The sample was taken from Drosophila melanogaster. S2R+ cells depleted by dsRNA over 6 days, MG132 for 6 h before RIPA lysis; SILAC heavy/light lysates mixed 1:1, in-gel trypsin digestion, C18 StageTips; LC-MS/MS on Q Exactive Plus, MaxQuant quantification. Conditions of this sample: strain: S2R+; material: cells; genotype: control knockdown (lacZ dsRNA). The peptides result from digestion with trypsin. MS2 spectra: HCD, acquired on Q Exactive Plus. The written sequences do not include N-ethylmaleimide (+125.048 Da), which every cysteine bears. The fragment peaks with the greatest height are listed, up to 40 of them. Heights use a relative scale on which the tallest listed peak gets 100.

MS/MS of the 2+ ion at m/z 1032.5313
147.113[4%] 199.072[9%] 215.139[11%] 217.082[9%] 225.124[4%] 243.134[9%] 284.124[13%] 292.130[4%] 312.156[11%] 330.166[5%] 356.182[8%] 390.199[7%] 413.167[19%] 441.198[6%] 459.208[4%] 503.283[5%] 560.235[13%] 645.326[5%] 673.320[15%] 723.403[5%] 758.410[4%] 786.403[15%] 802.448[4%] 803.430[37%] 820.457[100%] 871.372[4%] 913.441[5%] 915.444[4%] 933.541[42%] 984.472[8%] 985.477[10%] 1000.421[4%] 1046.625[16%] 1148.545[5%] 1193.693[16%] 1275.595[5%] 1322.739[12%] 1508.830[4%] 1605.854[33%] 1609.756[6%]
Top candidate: ELSEPGEEFILPGGTFTIK [almost certain, 99%]
Calculated monoisotopic mass: 2063.0463 Da | Backbone bonds with an ion: 10 of 18 | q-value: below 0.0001 | Protein: Ubiquitin carboxyl-terminal hydrolase 16/45 (Usp16-45, Q9W4C3) | Species: Drosophila melanogaster | Observed mass: 2063.048 Da
Assigned peaks: 147.11 (y1); 199.07 (internal-SE-H2O); 215.14 (a2); 217.08 (internal-SE); 225.12 (b2-H2O); 243.13 (b2); 284.12 (internal-EPG); 312.16 (b3-H2O); 330.17 (b3); 413.17 (internal-EPGE); 441.20 (b4-H2O); 459.21 (b4); 503.28 (internal-EFIL); 560.24 (internal-PGEEF); 673.32 (internal-PGEEFI); 723.40 (y7); 802.45 (y8-H2O); 803.43 (y15^2); 820.46 (y8); 871.37 (b8); 933.54 (y9); 1000.42 (b9-H2O); 1046.63 (y10); 1193.69 (y11); 1322.74 (y12); 1605.85 (y15)